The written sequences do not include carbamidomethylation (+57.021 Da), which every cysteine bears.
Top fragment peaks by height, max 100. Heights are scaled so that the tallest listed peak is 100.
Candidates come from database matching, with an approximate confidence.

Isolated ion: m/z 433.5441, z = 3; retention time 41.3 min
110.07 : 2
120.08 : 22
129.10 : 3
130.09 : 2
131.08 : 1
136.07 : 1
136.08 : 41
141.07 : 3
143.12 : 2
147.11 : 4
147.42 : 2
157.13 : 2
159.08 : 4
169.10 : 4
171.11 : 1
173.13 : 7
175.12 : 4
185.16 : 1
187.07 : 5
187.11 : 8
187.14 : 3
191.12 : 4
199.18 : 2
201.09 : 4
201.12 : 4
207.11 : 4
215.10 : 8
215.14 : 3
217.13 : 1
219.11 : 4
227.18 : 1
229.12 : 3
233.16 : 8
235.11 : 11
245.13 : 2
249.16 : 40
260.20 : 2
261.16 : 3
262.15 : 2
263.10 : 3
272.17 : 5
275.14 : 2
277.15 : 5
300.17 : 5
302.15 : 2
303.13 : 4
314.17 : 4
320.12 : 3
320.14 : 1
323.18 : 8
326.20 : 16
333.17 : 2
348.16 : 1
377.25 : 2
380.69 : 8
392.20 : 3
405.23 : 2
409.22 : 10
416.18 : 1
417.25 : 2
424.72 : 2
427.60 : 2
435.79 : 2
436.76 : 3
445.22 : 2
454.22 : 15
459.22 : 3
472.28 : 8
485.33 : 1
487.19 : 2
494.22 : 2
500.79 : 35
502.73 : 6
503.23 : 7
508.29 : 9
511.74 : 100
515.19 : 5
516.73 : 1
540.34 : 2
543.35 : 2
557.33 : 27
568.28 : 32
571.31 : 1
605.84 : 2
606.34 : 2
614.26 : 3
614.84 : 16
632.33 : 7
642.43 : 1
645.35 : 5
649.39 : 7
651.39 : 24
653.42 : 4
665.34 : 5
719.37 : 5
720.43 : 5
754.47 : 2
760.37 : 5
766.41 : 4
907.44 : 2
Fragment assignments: 175.12 y1 +R; 262.15 y2 +S; 409.22 y3 +F; 508.29 y4 +V; 645.35 y5 +H; 323.18 y5^2+; 760.37 y6 +D; 380.69 y6^2+; 907.44 y7 +F; 454.22 y7^2+; 511.74 y8^2+ +D; 568.28 y9^2+ +I; 277.15 b2 +YI; 392.20 y3-NH3; 314.17 y5-H2O^2+; 445.22 y7-H2O^2+; 502.73 y8-H2O^2+; 503.23 y8-NH3^2+; 249.16 a2; 201.12 int(ID-CO); 207.11 int(FS-CO); 229.12 int(ID); 235.11 int(FS); 263.10 int(DF); 515.19 int(DFDH); 110.07 imm(H); 120.08 imm(F); 136.08 imm(Y)
Call: YIDFDHVFSR
Confidence: 99%
Not ruled out: n/a
Theoretical neutral mass: 1297.6091 Da; Neutral mass: 1297.610 Da; Order not shown by the fragments: none

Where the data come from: Sample conditions: run type: standard. The peptide ions were fragmented by HCD. The peptides are synthetic standards.